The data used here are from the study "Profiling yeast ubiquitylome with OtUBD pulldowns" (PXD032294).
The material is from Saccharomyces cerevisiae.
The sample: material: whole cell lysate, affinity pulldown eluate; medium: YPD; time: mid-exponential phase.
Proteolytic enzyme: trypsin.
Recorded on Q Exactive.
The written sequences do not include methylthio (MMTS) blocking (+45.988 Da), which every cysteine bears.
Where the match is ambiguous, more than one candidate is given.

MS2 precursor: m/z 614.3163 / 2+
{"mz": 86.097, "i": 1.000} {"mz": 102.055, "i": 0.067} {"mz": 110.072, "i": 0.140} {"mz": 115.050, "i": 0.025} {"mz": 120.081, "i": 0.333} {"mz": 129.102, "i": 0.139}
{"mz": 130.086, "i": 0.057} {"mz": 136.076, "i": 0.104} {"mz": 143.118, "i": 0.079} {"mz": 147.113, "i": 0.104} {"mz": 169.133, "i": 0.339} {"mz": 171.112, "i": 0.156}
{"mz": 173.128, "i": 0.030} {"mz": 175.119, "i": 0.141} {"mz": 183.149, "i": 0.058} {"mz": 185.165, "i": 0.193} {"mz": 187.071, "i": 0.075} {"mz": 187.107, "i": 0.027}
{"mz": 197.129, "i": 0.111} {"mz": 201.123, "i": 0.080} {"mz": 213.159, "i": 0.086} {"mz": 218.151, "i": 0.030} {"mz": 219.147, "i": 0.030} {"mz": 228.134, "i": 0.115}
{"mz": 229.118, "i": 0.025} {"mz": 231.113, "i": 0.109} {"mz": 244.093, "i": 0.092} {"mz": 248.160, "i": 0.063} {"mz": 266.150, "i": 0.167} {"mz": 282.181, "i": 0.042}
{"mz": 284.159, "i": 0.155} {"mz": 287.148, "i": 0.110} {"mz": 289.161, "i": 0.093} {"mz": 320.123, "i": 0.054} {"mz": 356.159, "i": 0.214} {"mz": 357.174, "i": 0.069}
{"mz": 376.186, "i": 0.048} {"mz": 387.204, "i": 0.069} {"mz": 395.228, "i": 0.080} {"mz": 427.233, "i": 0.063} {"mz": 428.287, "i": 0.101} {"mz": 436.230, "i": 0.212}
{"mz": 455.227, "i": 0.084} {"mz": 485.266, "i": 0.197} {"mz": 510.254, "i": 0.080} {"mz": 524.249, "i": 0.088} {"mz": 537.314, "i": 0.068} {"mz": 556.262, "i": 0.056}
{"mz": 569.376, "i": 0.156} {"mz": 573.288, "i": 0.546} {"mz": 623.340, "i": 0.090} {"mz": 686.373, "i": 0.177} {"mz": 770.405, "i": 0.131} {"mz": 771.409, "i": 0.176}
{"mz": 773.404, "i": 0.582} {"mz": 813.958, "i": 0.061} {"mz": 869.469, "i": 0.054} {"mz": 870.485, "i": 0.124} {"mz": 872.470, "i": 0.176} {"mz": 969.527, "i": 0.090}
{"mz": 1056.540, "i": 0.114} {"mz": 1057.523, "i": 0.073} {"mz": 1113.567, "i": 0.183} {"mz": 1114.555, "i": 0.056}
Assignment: [-17.0265]-QFPVSIHFNR (99%)
Error: -1.3 ppm; Intensity explained: 61%; Backbone bonds with an ion: 8 of 9; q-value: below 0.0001; Protein match: Probable ATP-dependent RNA helicase DHR1 (ECM16, Q04217); Position in protein: 587-596; Measured neutral mass: 1226.618 Da; Order not fixed by the main ion series: Q1-F2
Marked peaks:
{"mz": 86.097, "i": 1.000} [imm L/I] {"mz": 102.055, "i": 0.067} [n/a] {"mz": 110.072, "i": 0.140} [imm H] {"mz": 115.050, "i": 0.025} [n/a] {"mz": 120.081, "i": 0.333} [imm F] {"mz": 129.102, "i": 0.139} [n/a]
{"mz": 130.086, "i": 0.057} [n/a] {"mz": 136.076, "i": 0.104} [n/a] {"mz": 143.118, "i": 0.079} [n/a] {"mz": 147.113, "i": 0.104} [n/a] {"mz": 169.133, "i": 0.339} [int(PV-CO)] {"mz": 171.112, "i": 0.156} [n/a]
{"mz": 173.128, "i": 0.030} [int(SI-CO)] {"mz": 175.119, "i": 0.141} [y1] {"mz": 183.149, "i": 0.058} [n/a] {"mz": 185.165, "i": 0.193} [n/a] {"mz": 187.071, "i": 0.075} [n/a] {"mz": 187.107, "i": 0.027} [int(VS)]
{"mz": 197.129, "i": 0.111} [int(PV)] {"mz": 201.123, "i": 0.080} [int(SI)] {"mz": 213.159, "i": 0.086} [n/a] {"mz": 218.151, "i": 0.030} [n/a] {"mz": 219.147, "i": 0.030} [n/a] {"mz": 228.134, "i": 0.115} [n/a]
{"mz": 229.118, "i": 0.025} [n/a] {"mz": 231.113, "i": 0.109} [a2] {"mz": 244.093, "i": 0.092} [n/a] {"mz": 248.160, "i": 0.063} [n/a] {"mz": 266.150, "i": 0.167} [int(PVS-H2O)] {"mz": 282.181, "i": 0.042} [n/a]
{"mz": 284.159, "i": 0.155} [int(PVS)] {"mz": 287.148, "i": 0.110} [n/a] {"mz": 289.161, "i": 0.093} [y2] {"mz": 320.123, "i": 0.054} [n/a] {"mz": 356.159, "i": 0.214} [b3] {"mz": 357.174, "i": 0.069} [n/a]
{"mz": 376.186, "i": 0.048} [n/a] {"mz": 387.204, "i": 0.069} [y6²⁺] {"mz": 395.228, "i": 0.080} [n/a] {"mz": 427.233, "i": 0.063} [a4] {"mz": 428.287, "i": 0.101} [n/a] {"mz": 436.230, "i": 0.212} [y3]
{"mz": 455.227, "i": 0.084} [b4] {"mz": 485.266, "i": 0.197} [y8²⁺] {"mz": 510.254, "i": 0.080} [n/a] {"mz": 524.249, "i": 0.088} [b5-H2O] {"mz": 537.314, "i": 0.068} [n/a] {"mz": 556.262, "i": 0.056} [y4-NH3]
{"mz": 569.376, "i": 0.156} [n/a] {"mz": 573.288, "i": 0.546} [y4] {"mz": 623.340, "i": 0.090} [n/a] {"mz": 686.373, "i": 0.177} [y5] {"mz": 770.405, "i": 0.131} [n/a] {"mz": 771.409, "i": 0.176} [n/a]
{"mz": 773.404, "i": 0.582} [y6] {"mz": 813.958, "i": 0.061} [n/a] {"mz": 869.469, "i": 0.054} [n/a] {"mz": 870.485, "i": 0.124} [n/a] {"mz": 872.470, "i": 0.176} [y7] {"mz": 969.527, "i": 0.090} [y8]
{"mz": 1056.540, "i": 0.114} [n/a] {"mz": 1057.523, "i": 0.073} [n/a] {"mz": 1113.567, "i": 0.183} [n/a] {"mz": 1114.555, "i": 0.056} [n/a]